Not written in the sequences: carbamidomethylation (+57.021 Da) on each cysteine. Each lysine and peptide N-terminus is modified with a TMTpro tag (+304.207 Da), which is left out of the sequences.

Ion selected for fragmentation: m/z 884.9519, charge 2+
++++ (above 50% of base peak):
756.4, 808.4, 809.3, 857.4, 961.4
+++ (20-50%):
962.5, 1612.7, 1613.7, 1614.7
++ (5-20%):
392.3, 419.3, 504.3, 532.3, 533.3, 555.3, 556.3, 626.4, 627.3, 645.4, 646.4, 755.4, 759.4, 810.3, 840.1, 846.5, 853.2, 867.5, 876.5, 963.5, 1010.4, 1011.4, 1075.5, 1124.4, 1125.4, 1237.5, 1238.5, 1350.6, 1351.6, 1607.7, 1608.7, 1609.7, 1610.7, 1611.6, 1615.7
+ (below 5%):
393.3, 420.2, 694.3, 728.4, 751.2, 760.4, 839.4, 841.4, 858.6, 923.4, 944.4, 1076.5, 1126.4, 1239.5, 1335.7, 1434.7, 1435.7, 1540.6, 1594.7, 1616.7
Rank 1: NIINSDGGPYVCR
Conf.: 0.99
Modifications: only the fixed ones
Formula: C69[13C]7H122N20[15N]2O24S
Monoisotopic mass: 1767.8899 Da
Mass error: -0.3 ppm
Explained intensity: 51%
Protein match: Neural cell adhesion molecule 2 (NCAM2, O15394)
Observed mass: 1767.889 Da
Stretches of unproven order: P9-Y10
Peak assignments: 694.3 y5, 751.2 y6, 808.4 y7, 923.4 y8, 1010.4 y9, 1124.4 y10, 1237.5 y11, 1350.6 y12, 419.3 b1, 532.3 b2, 645.4 b3, 759.4 b4, 846.5 b5, 961.4 b6, 1075.5 b8, 1335.7 b10, 1434.7 b11, 1594.7 b12, 627.3 b3-H2O, 944.4 b6-NH3, 504.3 a2, 420.2 b1 M+1, 533.3 b2 M+1, 646.4 b3 M+1, 760.4 b4 M+1, 809.3 y7 M+1, 962.5 b6 M+1, 1011.4 y9 M+1, 1076.5 b8 M+1, 1435.7 b11 M+1

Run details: Biological source: Homo sapiens. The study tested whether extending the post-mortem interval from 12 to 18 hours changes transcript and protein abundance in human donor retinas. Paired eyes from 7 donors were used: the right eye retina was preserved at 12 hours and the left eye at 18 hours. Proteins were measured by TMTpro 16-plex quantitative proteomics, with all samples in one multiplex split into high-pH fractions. Experimental condition: material: retina (macular punch inferior to fovea); mixed in multiplex: post-mortem interval 12 h and 18 h, 7 donors; fraction: high pH fraction 22% acetonitrile. enzyme=trypsin. Spectra were acquired by CID fragmentation; the instrument was Orbitrap Eclipse. Fragment masses are of low resolution, good to about 0.5 m/z.